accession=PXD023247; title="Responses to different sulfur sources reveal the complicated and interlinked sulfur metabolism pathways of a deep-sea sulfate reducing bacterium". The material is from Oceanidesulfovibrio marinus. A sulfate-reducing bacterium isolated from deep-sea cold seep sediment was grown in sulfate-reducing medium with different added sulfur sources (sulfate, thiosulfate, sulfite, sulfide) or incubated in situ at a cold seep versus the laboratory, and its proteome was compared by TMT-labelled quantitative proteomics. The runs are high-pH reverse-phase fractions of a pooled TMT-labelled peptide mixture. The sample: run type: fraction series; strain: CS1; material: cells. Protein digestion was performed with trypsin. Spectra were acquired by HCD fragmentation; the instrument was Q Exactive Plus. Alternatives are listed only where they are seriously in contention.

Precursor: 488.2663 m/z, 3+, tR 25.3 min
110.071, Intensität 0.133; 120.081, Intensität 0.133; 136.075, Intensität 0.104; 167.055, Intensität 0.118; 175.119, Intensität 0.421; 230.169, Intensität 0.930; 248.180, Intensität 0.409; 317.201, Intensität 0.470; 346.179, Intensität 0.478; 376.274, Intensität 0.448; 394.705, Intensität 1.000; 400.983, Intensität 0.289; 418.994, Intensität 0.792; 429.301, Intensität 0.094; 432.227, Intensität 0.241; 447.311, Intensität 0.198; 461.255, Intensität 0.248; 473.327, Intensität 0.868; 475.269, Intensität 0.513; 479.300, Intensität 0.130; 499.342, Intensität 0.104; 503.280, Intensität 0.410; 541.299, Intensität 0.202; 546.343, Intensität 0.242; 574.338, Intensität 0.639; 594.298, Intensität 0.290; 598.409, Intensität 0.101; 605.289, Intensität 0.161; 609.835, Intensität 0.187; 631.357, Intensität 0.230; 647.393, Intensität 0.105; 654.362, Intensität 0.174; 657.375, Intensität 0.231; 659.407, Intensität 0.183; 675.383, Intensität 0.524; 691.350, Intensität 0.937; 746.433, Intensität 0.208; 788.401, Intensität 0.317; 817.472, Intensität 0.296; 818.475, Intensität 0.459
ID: [+229.1629]-GTSVTPPGFAGSR (confidence 99%)
PTMs: a TMT 6/10/11-plex tag on the N-terminus
Molecular formula: C61[13C]4H104N17[15N]O20
Calculated monoisotopic mass: 1461.7779 Da
Precursor mass error: -0.6 ppm
Share of listed intensity explained: 48%
Backbone bonds with an ion: 6 of 12
From protein: Multifunctional fusion protein (nuoB, A0ABX6NNN2)
Protein positions: 190-202
Protein's organism: Oceanidesulfovibrio marinus
Observed mass: 1461.777 Da
Order not shown by the fragments: G1-S3, G8-S12
Peak identities: 394.705 y8(2+), 691.350 y7, 230.169 cleaved tag, 574.338 b4, 675.383 b5, 475.269 b3, 346.179 y7(2+), 175.119 y1, 788.401 y8, 594.298 y6, 546.343 a4, 657.375 b5-H2O, 120.081 Imm-F, 647.393 a5